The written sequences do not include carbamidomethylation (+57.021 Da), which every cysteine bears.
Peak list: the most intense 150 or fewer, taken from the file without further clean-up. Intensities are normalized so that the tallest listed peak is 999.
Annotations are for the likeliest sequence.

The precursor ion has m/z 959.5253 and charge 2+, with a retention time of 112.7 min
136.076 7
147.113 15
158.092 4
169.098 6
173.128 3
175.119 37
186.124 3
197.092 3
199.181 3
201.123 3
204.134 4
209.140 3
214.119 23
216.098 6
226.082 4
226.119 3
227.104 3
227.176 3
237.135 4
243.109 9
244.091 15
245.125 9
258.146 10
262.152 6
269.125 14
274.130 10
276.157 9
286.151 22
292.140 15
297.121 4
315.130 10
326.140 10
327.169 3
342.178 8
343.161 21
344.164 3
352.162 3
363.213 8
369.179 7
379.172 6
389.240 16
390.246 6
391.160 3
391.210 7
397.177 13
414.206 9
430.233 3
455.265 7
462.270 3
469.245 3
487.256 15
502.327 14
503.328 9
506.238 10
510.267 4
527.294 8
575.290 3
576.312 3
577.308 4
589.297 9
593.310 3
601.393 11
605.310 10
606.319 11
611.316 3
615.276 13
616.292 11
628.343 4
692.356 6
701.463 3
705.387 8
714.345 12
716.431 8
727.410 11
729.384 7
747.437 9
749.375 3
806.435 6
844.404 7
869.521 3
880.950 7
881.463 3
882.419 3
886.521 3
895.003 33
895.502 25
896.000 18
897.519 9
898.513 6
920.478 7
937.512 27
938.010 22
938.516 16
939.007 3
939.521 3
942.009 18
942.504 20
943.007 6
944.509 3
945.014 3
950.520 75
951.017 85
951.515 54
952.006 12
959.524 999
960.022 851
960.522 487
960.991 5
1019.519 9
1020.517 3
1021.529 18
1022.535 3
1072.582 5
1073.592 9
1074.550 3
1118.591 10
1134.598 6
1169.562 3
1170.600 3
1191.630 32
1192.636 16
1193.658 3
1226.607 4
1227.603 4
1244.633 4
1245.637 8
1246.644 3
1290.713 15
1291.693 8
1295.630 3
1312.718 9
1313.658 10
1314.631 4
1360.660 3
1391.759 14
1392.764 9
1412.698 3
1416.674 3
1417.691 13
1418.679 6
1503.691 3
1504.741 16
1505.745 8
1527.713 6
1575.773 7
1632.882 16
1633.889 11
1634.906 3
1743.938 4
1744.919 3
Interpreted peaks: 158.092 -> y(1)-17 | 173.128 -> int TV-28 | 175.119 -> y(1) | 201.123 -> int TV | 216.098 -> int TN | 245.125 -> y(2)-17 | 258.146 -> int TVG | 262.152 -> y(2) | 269.125 -> b(2)-17 | 286.151 -> b(2) | 326.140 -> b(3)-17 | 397.177 -> b(4)-17 | 414.206 -> b(4) | 430.233 -> int ITNT | 462.270 -> y(4) | 510.267 -> b(5)-17 | 527.294 -> b(5) | 589.297 -> y(6)-17 | 606.319 -> y(6) | 611.316 -> b(6)-17 | 628.343 -> b(6) | 705.387 -> y(7) | 727.410 -> b(7) | 806.435 -> y(8) | 869.521 -> a(9) | 895.003 -> y(18)^2 | 895.502 -> y(18)^2 13C | 896.000 -> y(18)^2 13C2 | 897.519 -> b(9) | 920.478 -> y(9) | 950.520 -> prec-18^2 | 951.017 -> prec-18^2 13C | 951.515 -> prec-18^2 13C2 | 959.524 -> prec^2 | 960.022 -> prec^2 13C | 960.522 -> prec^2 13C2 | 1021.529 -> y(10) | 1022.535 -> y(10) 13C | 1134.598 -> y(11) | 1191.630 -> y(12) | 1192.636 -> y(12) 13C | 1290.713 -> y(13) | 1312.718 -> b(13) | 1391.759 -> y(14) | 1392.764 -> y(14) 13C | 1632.882 -> y(17) | 1633.889 -> y(17) 13C | 1634.906 -> y(17) 13C2 | 1743.938 -> b(18)
What it could be: {"ERGALTVGITNTVGSSISR": 0.99}
Modifications: none; Backbone bonds with an ion: 15 of 18; Protein: Glutamine--fructose-6-phosphate aminotransferase [isomerizing] 1 (GFPT1, Q06210); Protein's organism: Homo sapiens; Measured neutral mass: 1917.036 Da; Order not shown by the fragments: G3-A4, G14-S15, S16-I17
Further peaks fit a co-eluting peptide: VNEASGDGDGEDAVVILEK (2+, m/z 958.96): 147.113 -> y(1) | 214.119 -> b(2) | 276.157 -> y(2) | 343.161 -> b(3) | 389.240 -> y(3) | 502.327 -> y(4) | 601.393 -> y(5) | 886.521 -> y(8) | 1072.582 -> y(10) | 1244.633 -> y(12)

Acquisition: This sample is of Homo sapiens origin. Recorded for this sample: material: cell line; strain: OVCAR5. Digestion: trypsin. Method used for fragmentation: HCD.